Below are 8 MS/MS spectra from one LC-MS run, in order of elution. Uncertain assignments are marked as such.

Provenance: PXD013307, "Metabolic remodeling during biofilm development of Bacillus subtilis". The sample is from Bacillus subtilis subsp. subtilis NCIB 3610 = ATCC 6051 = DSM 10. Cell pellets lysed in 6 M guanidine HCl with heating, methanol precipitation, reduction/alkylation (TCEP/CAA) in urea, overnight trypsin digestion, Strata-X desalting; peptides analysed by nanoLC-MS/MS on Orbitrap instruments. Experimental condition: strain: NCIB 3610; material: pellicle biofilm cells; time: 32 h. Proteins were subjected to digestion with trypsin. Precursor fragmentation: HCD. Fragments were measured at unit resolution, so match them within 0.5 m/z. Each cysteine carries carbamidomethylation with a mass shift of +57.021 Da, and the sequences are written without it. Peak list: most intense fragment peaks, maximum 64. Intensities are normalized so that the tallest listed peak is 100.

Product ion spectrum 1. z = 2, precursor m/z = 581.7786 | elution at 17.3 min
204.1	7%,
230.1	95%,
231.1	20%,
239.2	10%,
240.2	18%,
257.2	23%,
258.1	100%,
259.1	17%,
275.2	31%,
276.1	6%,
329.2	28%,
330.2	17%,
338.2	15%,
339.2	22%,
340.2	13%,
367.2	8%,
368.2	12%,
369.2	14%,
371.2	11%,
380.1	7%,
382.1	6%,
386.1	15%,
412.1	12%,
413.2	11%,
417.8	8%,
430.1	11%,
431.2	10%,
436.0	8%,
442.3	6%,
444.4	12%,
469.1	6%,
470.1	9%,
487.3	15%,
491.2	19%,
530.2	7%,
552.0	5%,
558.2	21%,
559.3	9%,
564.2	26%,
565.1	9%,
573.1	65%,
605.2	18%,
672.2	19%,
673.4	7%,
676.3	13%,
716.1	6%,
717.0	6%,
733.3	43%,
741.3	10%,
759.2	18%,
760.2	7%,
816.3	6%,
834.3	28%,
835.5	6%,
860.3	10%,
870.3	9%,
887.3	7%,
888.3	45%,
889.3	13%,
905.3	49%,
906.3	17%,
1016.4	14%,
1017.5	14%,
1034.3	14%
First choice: unidentified

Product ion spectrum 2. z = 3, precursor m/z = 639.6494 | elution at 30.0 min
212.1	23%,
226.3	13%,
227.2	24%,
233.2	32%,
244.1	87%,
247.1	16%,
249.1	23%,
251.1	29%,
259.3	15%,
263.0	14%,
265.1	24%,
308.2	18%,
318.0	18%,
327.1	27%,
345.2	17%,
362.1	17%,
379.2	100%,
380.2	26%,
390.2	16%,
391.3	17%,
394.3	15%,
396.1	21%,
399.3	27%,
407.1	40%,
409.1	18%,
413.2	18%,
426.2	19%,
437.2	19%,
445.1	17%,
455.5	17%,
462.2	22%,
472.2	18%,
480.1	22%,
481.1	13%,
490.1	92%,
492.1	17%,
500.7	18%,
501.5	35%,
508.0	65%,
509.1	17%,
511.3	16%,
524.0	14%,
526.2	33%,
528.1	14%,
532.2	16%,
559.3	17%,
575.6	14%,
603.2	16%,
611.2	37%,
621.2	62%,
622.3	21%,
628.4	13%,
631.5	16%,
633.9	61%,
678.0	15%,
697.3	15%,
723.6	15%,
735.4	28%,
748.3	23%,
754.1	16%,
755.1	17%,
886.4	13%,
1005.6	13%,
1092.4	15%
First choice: VGKKDPSISSYTEDFDK isolated at M+1
Confidence: 95%
Lower-ranked matches: none
Modifications: none; Bond coverage: 1 of 16; Taxon: Bacillus subtilis
Assignments: 413.2 (b(4) or b(8)++), 409.1 (y(3)), 511.3 (b(5)-NH3)

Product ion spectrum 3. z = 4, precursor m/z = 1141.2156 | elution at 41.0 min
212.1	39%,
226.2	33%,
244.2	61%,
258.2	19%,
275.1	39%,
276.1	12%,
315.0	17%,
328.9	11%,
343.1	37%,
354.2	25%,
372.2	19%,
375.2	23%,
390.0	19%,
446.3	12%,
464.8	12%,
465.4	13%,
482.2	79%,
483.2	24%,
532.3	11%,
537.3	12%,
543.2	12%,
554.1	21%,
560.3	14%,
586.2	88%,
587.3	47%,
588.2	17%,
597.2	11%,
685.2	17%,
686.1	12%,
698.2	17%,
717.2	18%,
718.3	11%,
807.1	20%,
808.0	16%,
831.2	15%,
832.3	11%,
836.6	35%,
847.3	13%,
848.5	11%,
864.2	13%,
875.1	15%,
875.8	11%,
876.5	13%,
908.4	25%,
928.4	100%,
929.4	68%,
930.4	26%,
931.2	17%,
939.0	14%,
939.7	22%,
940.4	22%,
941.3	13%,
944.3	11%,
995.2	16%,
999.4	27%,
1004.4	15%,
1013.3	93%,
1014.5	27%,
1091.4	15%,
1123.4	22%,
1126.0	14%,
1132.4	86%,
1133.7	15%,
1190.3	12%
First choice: HHDGNMDHMYHMQDQFPQQEAMSNMENANYPNMPNMPK isolated at M+2
Confidence: 50%
Lower-ranked matches: HHDGNMDHMYHMQ(deam)DQFPQQEAMSNMENANYPNMPNMPK isolated at M+1 (15%); HHDGNMDHMYHMQDQ(deam)FPQQEAMSNMENANYPNMPNMPK isolated at M+1 (10%); HHDGN(deam)MDHMYHMQDQFPQQEAMSNMENANYPNMPNMPK isolated at M+1 (5%)
Either deamidation, or the instrument picked a heavier isotope.
Assignments for the leading candidate: 928.4 (y(8)), 1013.3 (b(16)++), 586.2 (y(5)), 929.4 (y(8) iso1), 244.2 (y(2)), 275.1 (b(2)), 836.6 (b(20)+++), 226.2 (y(2)-H2O), 375.2 (y(3)), 372.2 (b(3)-H2O), 390.0 (b(3)), 717.2 (y(6)), 1091.4 (y(9)), 464.8 (y(8)++), 543.2 (b(5)-H2O), 944.3 (b(8)), 718.3 (y(6) iso1)

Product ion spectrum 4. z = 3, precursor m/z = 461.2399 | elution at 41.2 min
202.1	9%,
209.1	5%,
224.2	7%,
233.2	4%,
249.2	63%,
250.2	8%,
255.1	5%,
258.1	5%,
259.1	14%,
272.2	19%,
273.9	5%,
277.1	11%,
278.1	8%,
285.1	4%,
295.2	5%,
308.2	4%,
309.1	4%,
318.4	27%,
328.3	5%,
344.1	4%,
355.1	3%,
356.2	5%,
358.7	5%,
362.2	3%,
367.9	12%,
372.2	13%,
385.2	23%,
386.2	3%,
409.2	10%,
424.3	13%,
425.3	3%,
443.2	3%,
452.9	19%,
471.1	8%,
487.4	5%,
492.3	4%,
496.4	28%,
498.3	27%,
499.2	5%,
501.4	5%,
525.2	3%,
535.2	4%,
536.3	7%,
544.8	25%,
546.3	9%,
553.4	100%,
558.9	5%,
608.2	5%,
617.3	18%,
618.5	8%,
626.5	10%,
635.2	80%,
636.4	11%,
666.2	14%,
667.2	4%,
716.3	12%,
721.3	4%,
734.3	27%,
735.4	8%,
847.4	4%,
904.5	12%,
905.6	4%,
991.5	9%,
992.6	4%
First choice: QIAEE(-h2o)IVAHFDK
Confidence: 75%
Lower-ranked matches: QIAE(-h2o)EIVAHFDK (5%)
The site of the modification is ambiguous.
Assignments for the leading candidate: 553.4 (b(5)), 617.3 (y(5)), 666.2 (b(6)), 424.3 (b(4)-H2O), 716.3 (y(6)), 277.1 (b(5)++ or y(7)+++), 409.2 (y(3)), 546.3 (y(4)), 536.3 (b(5)-NH3), 224.2 (b(2)-H2O), 487.4 (b(9)++), 295.2 (b(3)-H2O), 358.7 (y(6)++), 285.1 (a(3)), 667.2 (b(6) iso1), 309.1 (y(5)++)

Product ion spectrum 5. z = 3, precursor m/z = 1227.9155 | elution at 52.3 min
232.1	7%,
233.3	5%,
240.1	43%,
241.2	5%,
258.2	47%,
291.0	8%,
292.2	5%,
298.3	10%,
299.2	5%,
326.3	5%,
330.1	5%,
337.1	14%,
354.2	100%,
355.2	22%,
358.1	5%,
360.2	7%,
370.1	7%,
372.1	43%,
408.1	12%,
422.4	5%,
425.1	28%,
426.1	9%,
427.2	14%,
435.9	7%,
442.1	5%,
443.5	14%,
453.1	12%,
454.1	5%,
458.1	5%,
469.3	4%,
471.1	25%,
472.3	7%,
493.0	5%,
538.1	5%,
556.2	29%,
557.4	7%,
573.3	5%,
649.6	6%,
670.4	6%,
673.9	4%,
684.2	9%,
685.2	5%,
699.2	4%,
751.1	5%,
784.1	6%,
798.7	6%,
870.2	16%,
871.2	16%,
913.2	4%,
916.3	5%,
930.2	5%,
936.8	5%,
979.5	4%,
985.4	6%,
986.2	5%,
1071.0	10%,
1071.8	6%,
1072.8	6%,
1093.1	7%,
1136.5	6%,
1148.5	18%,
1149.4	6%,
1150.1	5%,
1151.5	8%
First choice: EQNVPAEEEIDELENESEHIVVYDGEKPVGAGR isolated at M+1
Confidence: 90%
Lower-ranked matches: none
Modifications: none; Bond coverage: 11 of 32; Taxon: Bacillus subtilis
Assignments: 354.2 (b(3)-H2O), 258.2 (b(2)), 372.1 (b(3)), 240.1 (b(2)-H2O), 556.2 (y(6)), 471.1 (b(4)), 355.2 (b(3)-H2O iso1), 1148.5 (y(11)), 870.2 (y(9)), 453.1 (b(4)-H2O), 1071.0 (y(29)+++), 684.2 (y(7)), 1093.1 (y(20)++), 557.4 (y(6) iso1), 232.1 (y(2)), 360.2 (y(4)), 985.4 (y(10)), 442.1 (y(5)-NH3)

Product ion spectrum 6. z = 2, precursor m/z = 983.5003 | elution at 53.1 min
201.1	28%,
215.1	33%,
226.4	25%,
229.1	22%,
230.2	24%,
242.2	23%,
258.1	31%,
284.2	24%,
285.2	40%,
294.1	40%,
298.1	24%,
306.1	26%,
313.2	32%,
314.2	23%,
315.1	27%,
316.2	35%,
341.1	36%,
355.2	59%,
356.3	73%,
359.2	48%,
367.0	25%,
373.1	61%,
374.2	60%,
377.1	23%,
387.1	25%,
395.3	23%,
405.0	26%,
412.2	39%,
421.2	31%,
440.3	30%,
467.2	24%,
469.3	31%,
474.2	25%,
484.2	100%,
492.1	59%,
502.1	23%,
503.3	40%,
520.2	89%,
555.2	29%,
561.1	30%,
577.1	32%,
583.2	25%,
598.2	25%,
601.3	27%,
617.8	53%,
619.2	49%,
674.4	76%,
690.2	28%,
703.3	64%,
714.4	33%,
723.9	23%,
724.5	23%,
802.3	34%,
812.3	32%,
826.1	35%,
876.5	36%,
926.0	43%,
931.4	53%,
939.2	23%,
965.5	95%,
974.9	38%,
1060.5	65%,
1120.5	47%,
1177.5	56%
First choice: DVTGFVLGGHGD(-h2o)DMVPLVR
Confidence: 50%
Lower-ranked matches: DVTGFVLGGHGDD(-h2o)MVPLVR (35%)
The site of the modification is ambiguous.
Assignments for the leading candidate: 484.2 (y(4)), 520.2 (b(5)), 674.4 (y(13)++), 373.1 (b(4)), 355.2 (b(4)-H2O), 1177.5 (y(11)), 617.8 (y(12)++), 619.2 (b(6)), 1120.5 (y(10)), 926.0 (y(18)++), 876.5 (y(17)++), 826.1 (y(16)++), 316.2 (b(3)), 714.4 (y(6)), 215.1 (b(2)), 601.3 (b(6)-H2O), 387.1 (y(3)), 583.2 (y(5)), 467.2 (y(4)-NH3), 298.1 (b(3)-H2O), 723.9 (y(14)++), 502.1 (b(5)-H2O)

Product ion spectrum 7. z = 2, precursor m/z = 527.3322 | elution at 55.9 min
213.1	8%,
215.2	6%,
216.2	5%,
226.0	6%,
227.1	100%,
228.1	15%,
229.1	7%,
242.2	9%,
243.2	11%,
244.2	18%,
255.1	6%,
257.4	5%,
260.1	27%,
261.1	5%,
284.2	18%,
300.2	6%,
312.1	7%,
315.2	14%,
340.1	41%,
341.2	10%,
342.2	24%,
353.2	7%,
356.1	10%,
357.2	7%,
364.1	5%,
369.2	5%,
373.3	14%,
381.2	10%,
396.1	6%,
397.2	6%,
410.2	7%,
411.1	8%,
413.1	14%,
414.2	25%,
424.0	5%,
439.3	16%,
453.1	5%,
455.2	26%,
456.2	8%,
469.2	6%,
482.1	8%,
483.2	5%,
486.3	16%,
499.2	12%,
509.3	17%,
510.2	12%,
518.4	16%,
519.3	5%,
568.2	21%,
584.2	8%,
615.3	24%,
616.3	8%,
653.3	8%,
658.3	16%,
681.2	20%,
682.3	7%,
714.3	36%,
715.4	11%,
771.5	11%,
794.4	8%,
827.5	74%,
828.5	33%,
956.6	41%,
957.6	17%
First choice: PELVELLLK
Confidence: 99%
Lower-ranked matches: none
Modifications: none; Error: +1.6 ppm; Bond coverage: 7 of 8; Taxon: Bacillus subtilis
Assignments: 227.1 (b(2)), 827.5 (y(7)), 340.1 (b(3)), 956.6 (y(8)), 714.3 (y(6)), 828.5 (y(7) iso1), 260.1 (y(2)), 414.2 (y(7)++), 615.3 (y(5)), 568.2 (b(5)), 681.2 (b(6)), 957.6 (y(8) iso1), 486.3 (y(4)), 518.4 (p-H2O++), 439.3 (b(4)), 373.3 (y(3)), 715.4 (y(6) iso1), 242.2 (y(2)-H2O), 616.3 (y(5) iso1), 794.4 (b(7)), 682.3 (b(6) iso1), 312.1 (a(3)), 469.2 (y(4)-NH3)

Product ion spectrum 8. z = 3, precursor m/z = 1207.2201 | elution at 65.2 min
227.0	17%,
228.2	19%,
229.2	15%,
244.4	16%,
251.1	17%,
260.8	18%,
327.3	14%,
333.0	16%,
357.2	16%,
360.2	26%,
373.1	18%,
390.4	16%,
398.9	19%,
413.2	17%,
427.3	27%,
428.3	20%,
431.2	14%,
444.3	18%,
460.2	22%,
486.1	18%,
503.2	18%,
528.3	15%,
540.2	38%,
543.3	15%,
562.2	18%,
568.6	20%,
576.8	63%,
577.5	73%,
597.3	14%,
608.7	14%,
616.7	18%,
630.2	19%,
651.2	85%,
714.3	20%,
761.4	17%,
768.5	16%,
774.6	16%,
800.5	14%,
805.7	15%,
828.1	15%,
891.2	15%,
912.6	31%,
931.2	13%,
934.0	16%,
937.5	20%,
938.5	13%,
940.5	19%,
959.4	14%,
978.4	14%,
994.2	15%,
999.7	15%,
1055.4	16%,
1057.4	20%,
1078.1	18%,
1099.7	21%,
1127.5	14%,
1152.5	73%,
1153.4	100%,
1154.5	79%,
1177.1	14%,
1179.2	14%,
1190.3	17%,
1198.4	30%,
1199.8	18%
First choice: EAGNDEAHLMDEDFVEALEYGMPPTGGLGIGIDR isolated at M+1
Confidence: 70%
Lower-ranked matches: EAGN(deam)DEAHLMDEDFVEALEYGMPPTGGLGIGIDR (15%)
Either deamidation, or the instrument picked a heavier isotope.
Assignments for the leading candidate: 1152.5 (y(12)), 576.8 (y(12)++), 460.2 (y(4)), 714.3 (b(13)++), 630.2 (y(6)), 940.5 (y(10)-H2O), 1055.4 (y(11)), 994.2 (b(18)++), 528.3 (y(11)++), 800.5 (y(8)), 978.4 (y(27)+++)